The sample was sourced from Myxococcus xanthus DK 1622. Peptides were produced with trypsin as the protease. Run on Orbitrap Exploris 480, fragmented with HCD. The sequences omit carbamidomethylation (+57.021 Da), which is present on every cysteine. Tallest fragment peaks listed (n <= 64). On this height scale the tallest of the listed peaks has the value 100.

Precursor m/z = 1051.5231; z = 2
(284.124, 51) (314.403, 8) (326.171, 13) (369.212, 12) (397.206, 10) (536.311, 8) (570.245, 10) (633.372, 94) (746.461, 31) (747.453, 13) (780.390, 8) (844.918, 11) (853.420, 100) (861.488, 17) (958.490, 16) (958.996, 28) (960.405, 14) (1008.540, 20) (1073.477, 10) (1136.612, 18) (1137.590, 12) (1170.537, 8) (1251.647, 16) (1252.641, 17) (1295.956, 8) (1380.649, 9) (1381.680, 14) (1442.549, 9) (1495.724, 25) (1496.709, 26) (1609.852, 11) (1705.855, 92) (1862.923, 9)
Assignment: DAPLPLDEDQFDIPTFLR (prob. 99%)
Modifications: none | Formula: C96H144N22O31 | Theoretical neutral mass: 2101.0368 Da | Error: -2.4 ppm | Share of listed intensity explained: 79% | Bonds covered: 11 of 17 | Observed mass: 2101.032 Da
Marked peaks:
(284.124, 51) [b3] (314.403, 8) [?] (326.171, 13) [internal-PLD] (369.212, 12) [a4] (397.206, 10) [b4] (536.311, 8) [y4] (570.245, 10) [internal-PLDED] (633.372, 94) [y5] (746.461, 31) [y6] (747.453, 13) [?] (780.390, 8) [?] (844.918, 11) [y14-NH3 2+] (853.420, 100) [y14 2+] (861.488, 17) [y7] (958.490, 16) [y16 2+] (958.996, 28) [y16 2+ M+1] (960.405, 14) [?] (1008.540, 20) [y8] (1073.477, 10) [?] (1136.612, 18) [y9] (1137.590, 12) [?] (1170.537, 8) [?] (1251.647, 16) [y10] (1252.641, 17) [y10 M+1] (1295.956, 8) [?] (1380.649, 9) [?] (1381.680, 14) [?] (1442.549, 9) [?] (1495.724, 25) [y12] (1496.709, 26) [?] (1609.852, 11) [?] (1705.855, 92) [y14] (1862.923, 9) [?]